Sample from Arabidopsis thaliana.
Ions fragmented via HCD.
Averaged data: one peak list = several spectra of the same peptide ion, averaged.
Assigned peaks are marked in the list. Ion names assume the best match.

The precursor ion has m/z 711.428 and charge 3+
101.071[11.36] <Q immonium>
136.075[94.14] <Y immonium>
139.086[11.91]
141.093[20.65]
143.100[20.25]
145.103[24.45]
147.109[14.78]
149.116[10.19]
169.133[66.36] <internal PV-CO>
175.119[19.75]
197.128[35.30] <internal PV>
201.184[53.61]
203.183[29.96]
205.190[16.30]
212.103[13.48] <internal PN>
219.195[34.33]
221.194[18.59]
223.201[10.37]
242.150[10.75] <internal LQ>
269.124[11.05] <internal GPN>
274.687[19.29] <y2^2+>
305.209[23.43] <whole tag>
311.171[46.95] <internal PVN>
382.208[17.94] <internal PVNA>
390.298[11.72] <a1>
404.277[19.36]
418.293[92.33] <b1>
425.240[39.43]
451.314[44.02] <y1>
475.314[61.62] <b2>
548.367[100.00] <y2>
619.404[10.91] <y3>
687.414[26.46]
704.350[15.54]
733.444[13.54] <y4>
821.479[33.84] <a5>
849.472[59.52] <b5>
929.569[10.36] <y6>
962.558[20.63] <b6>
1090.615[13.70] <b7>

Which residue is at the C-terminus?
Lysine (K)

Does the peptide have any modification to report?
Yes. Mods: an iTRAQ 8-plex tag on the N-terminus and an iTRAQ 8-plex tag on K14.

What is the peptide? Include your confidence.
(itraq8)-LGPNYLQLPVNAPK(itraq8)
Confidence in the match: confident, 99%
Other possibilities: -

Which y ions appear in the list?
y1, y2, y3, y4 and y6.

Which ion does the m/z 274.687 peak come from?
mz=274.687; ion=y2^2+; description=the last 2 residues (PK), charge 2+

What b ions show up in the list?
b1, b2, b5, b6 and b7.

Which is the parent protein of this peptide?
Catalase-2 (CAT2, P25819), residues 356 to 369; the same sequence is also encoded elsewhere (other genes: 2).